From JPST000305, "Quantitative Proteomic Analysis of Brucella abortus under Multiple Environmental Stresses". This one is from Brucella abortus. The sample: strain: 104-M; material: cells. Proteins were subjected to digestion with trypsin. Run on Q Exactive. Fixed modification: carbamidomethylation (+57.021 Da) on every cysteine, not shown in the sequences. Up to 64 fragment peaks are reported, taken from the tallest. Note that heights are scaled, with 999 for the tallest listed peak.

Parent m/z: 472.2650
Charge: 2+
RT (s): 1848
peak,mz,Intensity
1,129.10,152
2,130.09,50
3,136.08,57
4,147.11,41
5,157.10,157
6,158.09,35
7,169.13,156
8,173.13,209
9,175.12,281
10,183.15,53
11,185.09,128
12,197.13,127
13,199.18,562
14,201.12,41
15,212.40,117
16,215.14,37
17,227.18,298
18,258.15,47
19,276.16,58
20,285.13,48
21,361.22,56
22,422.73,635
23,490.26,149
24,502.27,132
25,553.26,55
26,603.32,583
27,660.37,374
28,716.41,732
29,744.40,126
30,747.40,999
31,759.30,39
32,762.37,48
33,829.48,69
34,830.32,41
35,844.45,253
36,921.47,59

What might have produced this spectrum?
VPSGLESVR - 99%

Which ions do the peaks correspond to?
747.40 y7, 422.73 y8++, 660.37 y6, 175.12 y1, 844.45 y8, 157.10 internal-PS-CO, 169.13 a2, 490.26 y4, 185.09 internal-PS, 197.13 b2, 361.22 y3, 258.15 internal-SGL, 158.09 y1-NH3

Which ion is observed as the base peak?
The ion observed at m/z 747.40 is y7. It represents the last 7 residues (SGLESVR), charge 1+.

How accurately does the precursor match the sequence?
Theory gives m/z 472.2640; the error is then +2.1 ppm.

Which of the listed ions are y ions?
y1, y3, y4, y6, y7 and y8.